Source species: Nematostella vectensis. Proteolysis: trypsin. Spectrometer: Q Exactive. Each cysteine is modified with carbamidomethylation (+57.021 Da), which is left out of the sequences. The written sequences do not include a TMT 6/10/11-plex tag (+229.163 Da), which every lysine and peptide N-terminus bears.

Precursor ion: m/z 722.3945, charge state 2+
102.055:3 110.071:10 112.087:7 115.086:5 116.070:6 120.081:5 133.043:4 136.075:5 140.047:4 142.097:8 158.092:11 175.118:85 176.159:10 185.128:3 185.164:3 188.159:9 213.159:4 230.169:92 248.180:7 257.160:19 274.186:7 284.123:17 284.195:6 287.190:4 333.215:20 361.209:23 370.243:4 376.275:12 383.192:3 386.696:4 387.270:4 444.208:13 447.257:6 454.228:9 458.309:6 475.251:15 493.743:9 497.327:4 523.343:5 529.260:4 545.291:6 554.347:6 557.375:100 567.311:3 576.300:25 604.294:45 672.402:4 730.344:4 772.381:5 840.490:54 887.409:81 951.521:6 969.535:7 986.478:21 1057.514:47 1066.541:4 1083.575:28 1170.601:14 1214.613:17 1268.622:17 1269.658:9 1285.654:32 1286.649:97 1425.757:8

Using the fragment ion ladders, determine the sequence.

Converting the precursor at m/z 722.3945 (2+) to neutral mass gives 1442.774 Da.

The y series is read from the C-terminus and starts from water plus a proton (19.018):
y1 175.118: +156.100 = R
y2 274.186: +99.068 = V
y3 387.270: +113.084 = L/I
y4 458.309: +71.039 = A
y5 557.375: +99.066 = V
y6 672.402: +115.027 = D
y8 840.490: +168.088 = a gap (could be A + P, in either order)
y9 969.535: +129.045 = E
y10 1083.575: +114.040 = N
Step from the last y ion to MH+: 360.21 = M with the terminal +229.16

b series, N-terminal residue first, counted from a proton (1.007):
b1 361.209: +360.202 = M with the terminal +229.16
b2 475.251: +114.042 = N
b3 604.294: +129.043 = E
b5 772.381: +168.087 = a gap (could be A + P, in either order)
b6 887.409: +115.028 = D
b7 986.478: +99.069 = V
b8 1057.514: +71.036 = A
b9 1170.601: +113.087 = L/I
b10 1269.658: +99.057 = V
Whole peptide (MH+, less water) minus the last b ion: 156.11 = R

Sequence with mass gaps: MNE{168.087}DVALVR. L stands for leucine or isoleucine, which have the same mass.

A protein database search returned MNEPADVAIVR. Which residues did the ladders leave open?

PA weighs 168.090, for the gap of 168.087.
Peptide mass: 1442.775 Da (calculated).

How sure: 99%
Fragment assignments: 557.38 is y5+ | 230.17 is cleaved tag | 175.12 is y1+ | 887.41 is b6+ | 840.49 is y8+ | 1057.51 is b8+ | 604.29 is b3+ | 1083.58 is y10+ | 576.30 is a3+ | 361.21 is b1+ | 986.48 is b7+ | 333.22 is a1+ | 257.16 is y2-NH3+ | 284.12 is internal-PAD | 475.25 is b2+ | 1170.60 is b9+ | 158.09 is y1-NH3+ | 1269.66 is b10+ | 454.23 is internal-PADVA | 969.54 is y9+ | 274.19 is y2+ | 112.09 is immonium R-NH3 | 458.31 is y4+ | 951.52 is y9-H2O+ | 447.26 is a2+ | 284.20 is internal-VAI | 772.38 is b5+ | 1066.54 is y10-NH3+ | 213.16 is internal-IV | 672.40 is y6+ | 370.24 is y3-NH3+ | 387.27 is y3+ | 383.19 is internal-PADV | 102.06 is immonium E | 185.13 is internal-AI | 185.16 is internal-IV-CO | 567.31 is internal-PADVAI